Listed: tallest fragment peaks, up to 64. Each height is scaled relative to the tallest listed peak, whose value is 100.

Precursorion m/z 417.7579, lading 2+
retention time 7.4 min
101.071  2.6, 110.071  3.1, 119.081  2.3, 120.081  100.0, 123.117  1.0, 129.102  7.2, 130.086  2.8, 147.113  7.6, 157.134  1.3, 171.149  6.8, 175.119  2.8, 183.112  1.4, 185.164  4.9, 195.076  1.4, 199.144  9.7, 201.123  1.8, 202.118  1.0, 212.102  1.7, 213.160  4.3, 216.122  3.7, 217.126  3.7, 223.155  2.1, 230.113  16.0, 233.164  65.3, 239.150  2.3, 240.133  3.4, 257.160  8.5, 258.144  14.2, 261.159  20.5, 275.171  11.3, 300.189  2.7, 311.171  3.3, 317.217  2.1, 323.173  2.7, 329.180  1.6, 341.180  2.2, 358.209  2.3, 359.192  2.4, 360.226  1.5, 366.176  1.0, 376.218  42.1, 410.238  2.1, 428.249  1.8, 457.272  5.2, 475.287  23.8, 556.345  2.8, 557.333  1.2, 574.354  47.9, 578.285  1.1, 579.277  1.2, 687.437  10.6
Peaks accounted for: imm. Q = 101.07 | imm. F = 120.08 | y_1-H2O = 129.10 | y_1-NH3 = 130.09 | y_1 = 147.11 | internal-VV-CO = 171.15 | internal-VT-H2O = 183.11 | internal-LV-CO = 185.16 | internal-VV = 199.14 | internal-VT = 201.12 | internal-TQ-CO = 202.12 | internal-TQ-H2O = 212.10 | internal-LV = 213.16 | internal-TQ = 230.11 | a_2 = 233.16 | y_2-H2O = 257.16 | y_2-NH3 = 258.14 | b_2 = 261.16 | y_2 = 275.17 | internal-VVT = 300.19 | internal-VTQ-H2O = 311.17 | internal-VTQ = 329.18 | y_3-H2O = 358.21 | y_3-NH3 = 359.19 | b_3 = 360.23 | y_3 = 376.22 | internal-VVTQ = 428.25 | y_4-H2O = 457.27 | y_4 = 475.29 | y_5-H2O = 556.35 | y_5-NH3 = 557.33 | y_5 = 574.35 | y_6 = 687.44
Peptide candidates:
#1 FLVVTQK	confident
Calculated monoisotopic mass: 833.5011 Da
Mass error: +0.2 ppm
Matched intensity: 92%
Cleavages seen: 6 of 6
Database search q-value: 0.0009
Precursor neutral mass: 833.501 Da

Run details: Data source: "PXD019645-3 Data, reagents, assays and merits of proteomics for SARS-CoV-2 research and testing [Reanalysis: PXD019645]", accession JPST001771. Sample conditions: material: cells. The digestion used trypsin. Spectrometer: Orbitrap Fusion Lumos.